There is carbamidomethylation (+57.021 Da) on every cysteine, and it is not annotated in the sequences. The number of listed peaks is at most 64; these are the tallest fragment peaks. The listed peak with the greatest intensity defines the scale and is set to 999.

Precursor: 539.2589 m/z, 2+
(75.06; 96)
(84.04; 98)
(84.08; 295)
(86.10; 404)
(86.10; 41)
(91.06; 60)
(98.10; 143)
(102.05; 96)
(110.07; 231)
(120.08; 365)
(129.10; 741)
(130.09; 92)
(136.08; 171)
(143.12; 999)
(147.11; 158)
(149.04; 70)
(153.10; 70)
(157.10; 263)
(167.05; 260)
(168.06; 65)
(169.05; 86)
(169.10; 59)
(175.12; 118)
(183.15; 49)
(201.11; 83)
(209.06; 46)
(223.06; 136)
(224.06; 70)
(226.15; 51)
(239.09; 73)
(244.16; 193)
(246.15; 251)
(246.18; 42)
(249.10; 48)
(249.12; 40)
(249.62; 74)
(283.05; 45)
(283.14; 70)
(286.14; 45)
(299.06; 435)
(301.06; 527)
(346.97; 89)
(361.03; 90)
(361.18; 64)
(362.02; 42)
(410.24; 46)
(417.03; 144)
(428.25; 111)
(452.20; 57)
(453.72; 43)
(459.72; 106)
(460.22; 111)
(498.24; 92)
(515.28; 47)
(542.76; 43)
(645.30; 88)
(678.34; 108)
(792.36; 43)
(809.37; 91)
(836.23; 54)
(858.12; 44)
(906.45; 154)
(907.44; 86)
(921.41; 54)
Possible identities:
#1 GVEFFHDAR | 99%
Precursor mass error: -0.6 ppm | Backbone bonds with an ion: 7 of 8 | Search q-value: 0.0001 | Protein match: Hydrogenase transcriptional regulatory protein (hoxA, A0A088N9I8) | Position in protein: 64-72 | Protein's organism: Nitrospira moscoviensis | Precursor neutral mass: 1076.503 Da
Assigned peaks:
(75.06; 96) "?"
(84.04; 98) "E-H2O immonium"
(84.08; 295) "?"
(86.10; 404) "?"
(86.10; 41) "?"
(91.06; 60) "?"
(98.10; 143) "?"
(102.05; 96) "E immonium"
(110.07; 231) "H immonium"
(120.08; 365) "F immonium"
(129.10; 741) "a2"
(130.09; 92) "?"
(136.08; 171) "?"
(143.12; 999) "?"
(147.11; 158) "?"
(149.04; 70) "?"
(153.10; 70) "?"
(157.10; 263) "b2"
(167.05; 260) "?"
(168.06; 65) "?"
(169.05; 86) "?"
(169.10; 59) "?"
(175.12; 118) "y1"
(183.15; 49) "?"
(201.11; 83) "?"
(209.06; 46) "?"
(223.06; 136) "?"
(224.06; 70) "?"
(226.15; 51) "?"
(239.09; 73) "?"
(244.16; 193) "?"
(246.15; 251) "y2"
(246.18; 42) "?"
(249.10; 48) "?"
(249.12; 40) "?"
(249.62; 74) "y4 2+"
(283.05; 45) "?"
(283.14; 70) "?"
(286.14; 45) "b3"
(299.06; 435) "?"
(301.06; 527) "?"
(346.97; 89) "?"
(361.03; 90) "?"
(361.18; 64) "y3"
(362.02; 42) "?"
(410.24; 46) "?"
(417.03; 144) "?"
(428.25; 111) "?"
(452.20; 57) "b8 2+"
(453.72; 43) "?"
(459.72; 106) "?"
(460.22; 111) "?"
(498.24; 92) "y4"
(515.28; 47) "?"
(542.76; 43) "?"
(645.30; 88) "y5"
(678.34; 108) "?"
(792.36; 43) "y6"
(809.37; 91) "?"
(836.23; 54) "?"
(858.12; 44) "?"
(906.45; 154) "?"
(907.44; 86) "?"
(921.41; 54) "y7"

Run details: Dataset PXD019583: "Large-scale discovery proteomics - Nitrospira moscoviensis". Taxon: Nitrospira moscoviensis. Sample conditions: run type: fraction series; strain: M-1; genome: NZ_CP011801.1; material: cells; medium: NOB mineral salts medium with nitrite; setting: membrane bioreactor, steady state; extract: soluble protein fraction, high pH reversed-phase fractionated; fraction: high pH fraction 4. The digest was prepared with trypsin. These spectra were measured on Q Exactive.